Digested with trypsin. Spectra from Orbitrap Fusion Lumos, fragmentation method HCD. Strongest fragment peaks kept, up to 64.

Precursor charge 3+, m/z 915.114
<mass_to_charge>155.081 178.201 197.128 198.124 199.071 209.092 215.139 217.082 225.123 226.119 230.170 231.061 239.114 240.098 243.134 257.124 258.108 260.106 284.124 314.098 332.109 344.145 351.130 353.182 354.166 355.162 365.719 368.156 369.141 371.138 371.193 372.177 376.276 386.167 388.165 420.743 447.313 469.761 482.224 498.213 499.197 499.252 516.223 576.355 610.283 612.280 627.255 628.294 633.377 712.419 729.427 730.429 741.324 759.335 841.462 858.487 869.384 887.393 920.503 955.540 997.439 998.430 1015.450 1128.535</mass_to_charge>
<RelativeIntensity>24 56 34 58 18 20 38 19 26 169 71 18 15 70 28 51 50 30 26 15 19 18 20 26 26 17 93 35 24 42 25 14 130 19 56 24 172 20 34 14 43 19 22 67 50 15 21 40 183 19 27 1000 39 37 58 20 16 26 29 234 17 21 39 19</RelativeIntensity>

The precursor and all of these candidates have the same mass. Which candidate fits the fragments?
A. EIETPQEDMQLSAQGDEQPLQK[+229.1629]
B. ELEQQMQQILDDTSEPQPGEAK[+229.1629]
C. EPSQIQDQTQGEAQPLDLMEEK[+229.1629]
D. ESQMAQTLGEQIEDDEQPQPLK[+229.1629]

Chosen: B (ELEQQMQQILDDTSEPQPGEAK[+229.1629]). The b and y ions that match come to 3 for A, 15 for B, 1 for C and 2 for D.

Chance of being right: 99%
Identified fragments:
155.081	PG internal
198.124	PQ-CO internal
199.071	DT-H2O internal
215.139	a2
217.082	DT internal
225.123	b2-H2O
226.119	PQ internal
230.170	cleaved tag
231.061	DD internal
240.098	EQ-H2O internal
243.134	b2
257.124	QQ internal
258.108	EQ internal
260.106	QM internal
284.124	PGE internal
314.098	DDT-H2O internal
332.109	DDT internal
344.145	LDD internal
353.182	LEQ-H2O internal
354.166	b3-H2O
355.162	EPQ internal
365.719	y5^2
368.156	EQQ-H2O internal
371.193	LEQ internal
372.177	b3
376.276	y1
386.167	EQQ internal
388.165	QQM internal
420.743	y6-H2O^2
447.313	y2
469.761	y7-NH3^2
482.224	b4-H2O
499.252	LEQQ internal
516.223	QQMQ internal
576.355	y3
610.283	b5-H2O
628.294	b5
633.377	y4
712.419	y5-H2O
730.429	y5
741.324	b6-H2O
759.335	b6
841.462	y6-NH3
858.487	y6
869.384	b7-H2O
887.393	b7
955.540	y7
997.439	b8-H2O
998.430	b8-NH3
1015.450	b8
1128.535	b9